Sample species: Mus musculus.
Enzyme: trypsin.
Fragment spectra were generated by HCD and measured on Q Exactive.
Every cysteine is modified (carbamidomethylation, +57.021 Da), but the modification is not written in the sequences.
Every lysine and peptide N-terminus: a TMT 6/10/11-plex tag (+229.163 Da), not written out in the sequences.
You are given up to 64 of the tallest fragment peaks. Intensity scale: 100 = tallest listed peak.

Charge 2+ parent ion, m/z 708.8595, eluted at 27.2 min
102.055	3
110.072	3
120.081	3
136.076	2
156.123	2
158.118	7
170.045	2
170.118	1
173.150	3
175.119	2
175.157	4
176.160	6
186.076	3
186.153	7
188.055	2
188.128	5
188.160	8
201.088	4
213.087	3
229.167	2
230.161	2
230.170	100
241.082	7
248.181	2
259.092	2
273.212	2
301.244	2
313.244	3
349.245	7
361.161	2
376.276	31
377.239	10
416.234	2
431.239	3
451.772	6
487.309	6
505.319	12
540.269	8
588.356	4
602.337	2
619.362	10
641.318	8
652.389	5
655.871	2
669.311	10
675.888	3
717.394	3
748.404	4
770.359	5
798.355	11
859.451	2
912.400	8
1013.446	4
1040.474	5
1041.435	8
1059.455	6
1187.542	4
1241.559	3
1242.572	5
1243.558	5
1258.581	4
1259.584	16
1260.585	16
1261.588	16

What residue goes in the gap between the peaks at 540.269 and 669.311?
A difference of 129.042 is observed; it matches glutamate (E), residue mass 129.043.

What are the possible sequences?
FM[+31.9898]EENEK - good, 90%

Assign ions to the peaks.
imm(E) 102.055 | imm(F) 120.081 | tag ion 230.170 | a1 349.245 | y1 376.276 | b1 377.239 | y2-H2O 487.309 | y2 505.319 | b2 540.269 | y3-NH3 602.337 | y3 619.362 | a3 641.318 | b3 669.311 | y4 748.404 | a4 770.359 | b4 798.355 | b5 912.400 | a6 1013.446 | y6 1040.474 | b6 1041.435

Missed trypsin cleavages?
No site was missed.

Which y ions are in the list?
y1, y2, y3, y4 and y6.

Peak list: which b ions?
b1, b2, b3, b4, b5 and b6.